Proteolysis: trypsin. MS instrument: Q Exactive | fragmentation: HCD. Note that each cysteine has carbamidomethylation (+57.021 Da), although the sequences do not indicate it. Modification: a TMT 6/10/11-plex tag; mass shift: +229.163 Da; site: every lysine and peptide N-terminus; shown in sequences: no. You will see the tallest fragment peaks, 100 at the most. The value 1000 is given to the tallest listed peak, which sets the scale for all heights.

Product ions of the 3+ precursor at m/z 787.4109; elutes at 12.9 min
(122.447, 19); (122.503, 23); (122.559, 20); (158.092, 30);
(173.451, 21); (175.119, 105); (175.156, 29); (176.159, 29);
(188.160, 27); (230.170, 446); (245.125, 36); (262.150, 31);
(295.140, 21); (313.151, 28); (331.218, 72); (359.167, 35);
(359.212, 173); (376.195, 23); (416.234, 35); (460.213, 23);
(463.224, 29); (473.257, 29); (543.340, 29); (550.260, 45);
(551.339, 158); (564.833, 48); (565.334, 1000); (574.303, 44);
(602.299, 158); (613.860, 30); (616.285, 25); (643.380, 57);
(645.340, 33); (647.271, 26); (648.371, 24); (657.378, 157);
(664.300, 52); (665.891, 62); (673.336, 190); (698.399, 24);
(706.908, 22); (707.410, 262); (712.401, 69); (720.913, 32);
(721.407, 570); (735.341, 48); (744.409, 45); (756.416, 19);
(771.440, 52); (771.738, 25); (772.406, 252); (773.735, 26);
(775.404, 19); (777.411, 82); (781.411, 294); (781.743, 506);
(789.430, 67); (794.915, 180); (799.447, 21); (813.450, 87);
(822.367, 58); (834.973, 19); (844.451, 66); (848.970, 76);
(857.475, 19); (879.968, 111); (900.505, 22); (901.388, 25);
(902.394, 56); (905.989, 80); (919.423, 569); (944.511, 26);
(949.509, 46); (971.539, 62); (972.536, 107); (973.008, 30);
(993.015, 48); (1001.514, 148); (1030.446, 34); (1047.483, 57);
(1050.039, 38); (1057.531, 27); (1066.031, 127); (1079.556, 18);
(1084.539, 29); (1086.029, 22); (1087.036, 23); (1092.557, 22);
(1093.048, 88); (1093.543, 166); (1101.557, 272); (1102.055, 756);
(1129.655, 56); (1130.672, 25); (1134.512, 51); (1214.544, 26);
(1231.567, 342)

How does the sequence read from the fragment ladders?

The precursor ion at m/z 787.4109 carries charge 3+, so its neutral mass is 2359.211 Da.

From the C-terminus, the y series, with water plus one proton (19.018) as its origin:
y1 175.119: +156.101 = R
y2 262.150: +87.031 = S
y3 376.195: +114.045 = N
y4 463.224: +87.029 = S
y5 550.260: +87.036 = S
y6 664.300: +114.040 = N
y7 735.341: +71.041 = A
y8 822.367: +87.026 = S
y9 919.423: +97.056 = P
y10 1047.483: +128.060 = Q
y11 1134.512: +87.029 = S
y12 1231.567: +97.055 = P
MH+ - last y ion: 1128.65 = an unread stretch

b ladder as read from the N-terminus, with a proton (1.007) as the base:
b1 359.212: +358.205 = E with the terminal +229.16
b2 416.234: +57.022 = G
b3 473.257: +57.023 = G
b4 602.299: +129.042 = E
b5 673.336: +71.037 = A
b6 772.406: +99.070 = V
b7 1129.655: +357.249 = K(+229.16)

Calculated mass 2359.213 Da; matched peptide EGGEAVKPSQPSANSSNSR.

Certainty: 0.99
Interpreted peaks: {"y1-NH3": 158.09, "y1": 175.12, "cleaved tag": 230.17, "y2-NH3": 245.13, "y2": 262.15, "int(PSQ-H2O)": 295.14, "int(PSQ)": 313.15, "a1": 331.22, "y3-NH3": 359.17, "b1": 359.21, "y3": 376.20, "b2": 416.23, "y9++": 460.21, "y4": 463.22, "b3": 473.26, "y5": 550.26, "b7++": 565.33, "a4": 574.30, "b4": 602.30, "b8++": 613.86, "y12++": 616.29, "a5": 645.34, "y6-NH3": 647.27, "b9-H2O++": 648.37, "b9++": 657.38, "y6": 664.30, "b5": 673.34, "b10-H2O++": 712.40, "b10++": 721.41, "y7": 735.34, "a6": 744.41, "b6": 772.41, "precursor-H2O+++": 781.41, "precursor-NH3+++": 781.74, "y13++": 794.92, "b12++": 813.45, "y8": 822.37, "y14++": 844.45, "b13++": 848.97, "y15++": 879.97, "y9-NH3": 902.39, "b14++": 905.99, "y9": 919.42, "b15++": 949.51, "y17++": 973.01, "b16++": 993.02, "y18++": 1001.51, "y10-NH3": 1030.45, "y10": 1047.48, "b17++": 1050.04, "b18-H2O++": 1084.54, "b7": 1129.66, "y11": 1134.51, "y12-NH3": 1214.54, "y12": 1231.57}